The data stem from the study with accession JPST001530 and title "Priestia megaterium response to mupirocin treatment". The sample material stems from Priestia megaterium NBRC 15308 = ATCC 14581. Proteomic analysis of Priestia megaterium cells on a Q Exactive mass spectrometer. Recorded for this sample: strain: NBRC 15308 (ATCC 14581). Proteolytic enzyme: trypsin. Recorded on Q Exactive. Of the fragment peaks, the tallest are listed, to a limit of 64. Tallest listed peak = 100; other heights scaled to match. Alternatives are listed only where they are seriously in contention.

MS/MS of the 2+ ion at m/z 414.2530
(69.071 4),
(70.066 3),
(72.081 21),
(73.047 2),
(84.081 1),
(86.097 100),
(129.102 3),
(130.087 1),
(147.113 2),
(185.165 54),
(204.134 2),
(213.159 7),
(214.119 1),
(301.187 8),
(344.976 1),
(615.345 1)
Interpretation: IVGGVTPGK (99%)
Monoisotopic mass: 826.4913 Da
Precursor mass error: +0.2 ppm
Backbone bonds with an ion: 4 of 8
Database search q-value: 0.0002
Protein match: Succinate--CoA ligase [ADP-forming] subunit alpha (sucD, A0A0B6AQA9)
Residues the ladder does not order: I1-V2, G3-T6
Peak assignments:
70.066  immonium P
72.081  immonium V
84.081  immonium K-NH3
86.097  immonium L/I
129.102  y1-H2O
130.087  y1-NH3
147.113  y1
185.165  a2
204.134  y2
213.159  b2
214.119  VGG internal
301.187  y3
615.345  y7